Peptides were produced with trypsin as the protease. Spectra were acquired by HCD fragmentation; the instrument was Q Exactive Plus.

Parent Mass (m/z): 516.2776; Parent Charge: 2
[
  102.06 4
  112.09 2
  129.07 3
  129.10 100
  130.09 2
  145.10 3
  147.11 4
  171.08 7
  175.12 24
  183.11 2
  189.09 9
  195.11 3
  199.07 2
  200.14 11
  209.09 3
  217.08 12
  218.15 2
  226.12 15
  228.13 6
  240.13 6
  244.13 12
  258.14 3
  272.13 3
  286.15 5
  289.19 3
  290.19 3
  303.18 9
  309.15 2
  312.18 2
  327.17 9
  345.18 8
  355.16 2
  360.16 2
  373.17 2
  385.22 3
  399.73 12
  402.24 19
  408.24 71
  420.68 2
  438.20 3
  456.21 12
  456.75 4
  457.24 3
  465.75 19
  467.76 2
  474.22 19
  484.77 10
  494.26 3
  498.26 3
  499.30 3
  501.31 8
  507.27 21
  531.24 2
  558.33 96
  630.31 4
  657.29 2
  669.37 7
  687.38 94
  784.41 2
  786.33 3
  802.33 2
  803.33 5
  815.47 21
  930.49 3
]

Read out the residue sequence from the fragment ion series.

Neutral precursor mass: 1030.541 Da, from m/z 516.2776 at charge 2+.

Reading the y ions from the C-terminus, with water plus a proton (19.018) as the start:
y1 175.12: +156.10 = R
y2 303.18: +128.06 = Q
y3 402.24: +99.06 = V
y4 501.31: +99.07 = V
y5 558.33: +57.02 = G
y6 687.38: +129.05 = E
y7 815.47: +128.09 = K
y8 930.49: +115.02 = D
Difference between MH+ and the last y ion: 101.06 = T

b ladder (N-terminus first), start = proton (1.007):
b2 217.08: +216.07 = a gap (could be D + T, or E + S, in either order)
b3 345.18: +128.10 = K
b4 474.22: +129.04 = E
b5 531.24: +57.02 = G
b6 630.31: +99.07 = V
Step from the final b ion to the whole peptide (MH+ - H2O): 383.23 = a gap, left open

The match is the peptide TDKEGVVQR. Its calculated mass is 1030.541 Da.

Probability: 0.99
What each peak is:
  102.06 E immonium
  112.09 R-NH3 immonium
  175.12 y(1)
  189.09 a(2)
  199.07 b(2)-H2O
  200.14 int(VQ-CO)
  217.08 b(2)
  228.13 int(VQ)
  240.13 int(KE-H2O)
  244.13 int(DK)
  258.14 int(KE)
  286.15 y(2)-NH3
  303.18 y(2)
  327.17 b(3)-H2O
  345.18 b(3)
  355.16 int(DKE-H2O)
  373.17 int(DKE)
  385.22 y(3)-NH3
  399.73 y(7)-NH3²⁺
  402.24 y(3)
  408.24 y(7)²⁺
  456.21 b(4)-H2O
  456.75 y(8)-H2O²⁺
  457.24 y(8)-NH3²⁺
  465.75 y(8)²⁺
  474.22 b(4)
  501.31 y(4)
  507.27 precursor-H2O²⁺
  531.24 b(5)
  558.33 y(5)
  630.31 b(6)
  669.37 y(6)-H2O
  687.38 y(6)
  815.47 y(7)
  930.49 y(8)